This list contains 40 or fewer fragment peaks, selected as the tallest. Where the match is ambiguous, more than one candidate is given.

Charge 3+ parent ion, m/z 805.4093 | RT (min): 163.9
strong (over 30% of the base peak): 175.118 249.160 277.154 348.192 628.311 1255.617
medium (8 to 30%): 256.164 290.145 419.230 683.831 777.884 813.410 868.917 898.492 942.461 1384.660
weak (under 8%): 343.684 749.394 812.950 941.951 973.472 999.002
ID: YLAALEQAGLEPANSHC(cam)LTSLR
Reliability: 99%
Theoretical neutral mass: 2413.2060 Da
Precursor error: +0.0 ppm
Share of listed intensity explained: 91%
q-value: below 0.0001
Taxon: Pseudomonas putida
Neutral mass: 2413.206 Da
Order taken from the database: Y1-L2, E6-Q7, G9-L10, P12-H16, C17-L21
Peak annotations:
175.12  y1
749.39  y6
1255.62  y11
628.31  y11^2
1384.66  y12
777.88  y14^2
813.41  y15^2
941.95  y17^2
277.15  b2
348.19  b3
419.23  b4
683.83  y12-H2O^2
868.92  y16-NH3^2
249.16  a2
256.16  LAA internal
942.46  y17^2+i

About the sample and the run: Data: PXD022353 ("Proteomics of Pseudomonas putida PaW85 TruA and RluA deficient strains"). Sample source (organism): Pseudomonas putida KT2440. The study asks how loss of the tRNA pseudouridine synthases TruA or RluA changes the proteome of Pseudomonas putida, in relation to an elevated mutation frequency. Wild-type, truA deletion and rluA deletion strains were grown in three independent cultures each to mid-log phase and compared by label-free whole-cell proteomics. Recorded for this sample: strain: PaW85 (KT2440 isogenic); material: whole cells; genotype: wild type; medium: M9 glucose + casamino acids; time: mid-log phase. Peptides were generated by digestion with trypsin. The spectra were recorded on LTQ Orbitrap XL.